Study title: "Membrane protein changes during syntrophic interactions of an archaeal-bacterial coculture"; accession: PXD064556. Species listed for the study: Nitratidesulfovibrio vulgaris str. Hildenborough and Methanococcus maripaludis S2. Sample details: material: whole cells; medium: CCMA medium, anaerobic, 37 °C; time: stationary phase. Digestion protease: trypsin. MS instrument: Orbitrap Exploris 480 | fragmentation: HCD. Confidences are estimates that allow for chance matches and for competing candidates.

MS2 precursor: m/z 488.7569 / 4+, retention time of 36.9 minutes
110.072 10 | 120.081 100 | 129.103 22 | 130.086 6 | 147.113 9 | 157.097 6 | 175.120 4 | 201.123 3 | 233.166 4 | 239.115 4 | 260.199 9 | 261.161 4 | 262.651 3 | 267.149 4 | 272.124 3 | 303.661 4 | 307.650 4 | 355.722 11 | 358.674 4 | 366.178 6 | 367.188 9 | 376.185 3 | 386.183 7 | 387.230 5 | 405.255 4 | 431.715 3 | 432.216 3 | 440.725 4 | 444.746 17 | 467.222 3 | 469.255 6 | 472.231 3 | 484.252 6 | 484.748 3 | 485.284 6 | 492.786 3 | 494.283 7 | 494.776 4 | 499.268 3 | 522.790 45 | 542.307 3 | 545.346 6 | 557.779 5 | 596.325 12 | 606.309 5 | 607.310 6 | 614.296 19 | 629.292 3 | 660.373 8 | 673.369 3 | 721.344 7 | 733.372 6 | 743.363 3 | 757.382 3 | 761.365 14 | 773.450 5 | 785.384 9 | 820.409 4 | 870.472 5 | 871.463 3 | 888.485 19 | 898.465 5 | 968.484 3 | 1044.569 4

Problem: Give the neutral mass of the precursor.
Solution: From (m/z − 1.00728) × 4 we get 1950.998 Da.

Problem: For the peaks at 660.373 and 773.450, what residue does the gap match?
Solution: The step is 113.077; leucine or isoleucine (L/I) has residue mass 113.084 and matches it.

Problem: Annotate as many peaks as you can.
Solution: 110.072: imm(H) | 120.081: imm(F) | 129.103: y1-H2O | 130.086: y1-NH3 | 147.113: y1 | 157.097: int GV | 239.115: int TH | 260.199: y2 | 272.124: int GVD | 307.650: b5(2+) | 366.178: int HID | 386.183: b3 | 387.230: y6(2+) | 444.746: y7(2+) | 484.252: parent-H2O(4+) | 494.283: y8(2+) | 499.268: b4 | 522.790: y9(2+) | 545.346: y4 | 596.325: y10(2+) | 614.296: b5 | 660.373: y5 | 733.372: a6 | 743.363: b6-H2O | 761.365: b6 | 773.450: y6 | 870.472: y7-H2O | 871.463: y7-NH3 | 888.485: y7 | 1044.569: y9

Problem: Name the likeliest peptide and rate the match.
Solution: FTHIDFFGVDLDREIK
Estimated confidence: 99%
Likely co-fragmented peptide: RAEKGPVVFFVDHFFR [z=4] - 175.120: y1 | 469.255: y3 | 485.284: b4 | 542.307: b5 | 721.344: y5 | 820.409: y6